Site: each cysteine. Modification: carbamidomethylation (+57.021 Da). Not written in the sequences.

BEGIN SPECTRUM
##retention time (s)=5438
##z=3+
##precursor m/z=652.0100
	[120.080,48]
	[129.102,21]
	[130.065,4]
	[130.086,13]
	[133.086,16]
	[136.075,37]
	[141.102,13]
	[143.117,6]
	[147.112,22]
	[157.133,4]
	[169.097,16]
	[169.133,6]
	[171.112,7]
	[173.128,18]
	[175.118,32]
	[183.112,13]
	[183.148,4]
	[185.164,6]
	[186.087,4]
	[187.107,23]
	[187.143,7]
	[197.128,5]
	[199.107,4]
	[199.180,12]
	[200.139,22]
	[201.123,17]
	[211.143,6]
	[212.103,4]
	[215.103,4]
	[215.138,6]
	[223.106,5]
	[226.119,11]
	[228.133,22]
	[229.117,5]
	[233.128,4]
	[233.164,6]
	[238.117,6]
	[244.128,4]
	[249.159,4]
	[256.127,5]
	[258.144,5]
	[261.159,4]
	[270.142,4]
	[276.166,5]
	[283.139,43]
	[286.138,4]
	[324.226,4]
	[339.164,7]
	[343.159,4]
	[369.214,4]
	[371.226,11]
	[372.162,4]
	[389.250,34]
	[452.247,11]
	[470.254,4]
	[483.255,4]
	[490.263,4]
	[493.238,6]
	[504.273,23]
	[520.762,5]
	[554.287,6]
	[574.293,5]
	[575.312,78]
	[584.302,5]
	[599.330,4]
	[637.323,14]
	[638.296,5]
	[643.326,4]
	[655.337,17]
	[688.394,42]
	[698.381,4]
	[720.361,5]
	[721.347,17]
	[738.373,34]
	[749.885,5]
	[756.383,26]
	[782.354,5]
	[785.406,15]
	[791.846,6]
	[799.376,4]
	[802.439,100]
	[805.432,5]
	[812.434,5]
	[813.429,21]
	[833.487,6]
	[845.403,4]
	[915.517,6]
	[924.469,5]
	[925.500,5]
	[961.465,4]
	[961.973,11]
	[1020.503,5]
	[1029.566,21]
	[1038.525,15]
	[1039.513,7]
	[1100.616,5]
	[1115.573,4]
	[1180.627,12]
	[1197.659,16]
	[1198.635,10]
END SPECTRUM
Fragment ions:
- internal-PA-CO, 141.102
- internal-PA, 169.097
- a_2, 171.112
- internal-SI-CO, 173.128
- y_1, 175.118
- internal-SI-H2O, 183.112
- internal-NA, 186.087
- internal-LT-CO, 187.143
- internal-LT-H2O, 197.128
- b_2, 199.107
- internal-IN-CO, 200.139
- internal-SI, 201.123
- internal-LT, 215.138
- internal-IN, 228.133
- internal-DL, 229.117
- internal-PAS-H2O, 238.117
- y_4-NH3++, 244.128
- internal-PAS, 256.127
- b_3, 270.142
- y_2, 276.166
- internal-PAN, 283.139
- b_4-H2O, 339.164
- internal-PASI, 369.214
- y_3, 389.250
- b_5-H2O, 452.247
- b_5, 470.254
- internal-PASIN, 483.255
- y_4, 504.273
- internal-PASINA, 554.287
- y_5, 575.312
- b_6, 584.302
- y_11++, 599.330
- b_7-H2O, 637.323
- b_7, 655.337
- y_6, 688.394
- b_8-H2O, 738.373
- b_8, 756.383
- y_7-NH3, 785.406
- y_7, 802.439
- y_8, 915.517
- b_10, 924.469
- b_11-H2O, 1020.503
- y_9, 1029.566
- b_11, 1038.525
- y_10, 1100.616
- y_11-NH3, 1180.627
- y_11, 1197.659
Interpretation: TPASINATPANINLADLTR via the M+1 peak
Confidence: good, 90%
Modifications: none
Share of listed intensity explained: 63%
Cleavages seen: 16 of 18
Protein: Transcription elongation factor SPT6 (SUPT6H, Q7KZ85)
Organism: Homo sapiens
Neutral mass: 1953.008 Da (M+1 peak)
Stretches of unproven order: T1-P2, S4-I5

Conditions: Species sampled: Homo sapiens. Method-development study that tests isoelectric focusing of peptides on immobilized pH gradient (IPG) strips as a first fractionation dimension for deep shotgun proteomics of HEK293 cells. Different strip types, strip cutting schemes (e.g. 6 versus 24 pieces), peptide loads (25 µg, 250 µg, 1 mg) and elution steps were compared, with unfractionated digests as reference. Conditions of this sample: run type: fraction series; strain: HEK293; material: cells; dose: 1 mg peptide; fraction: 03. Proteins were digested with trypsin. Peptides were fragmented with HCD.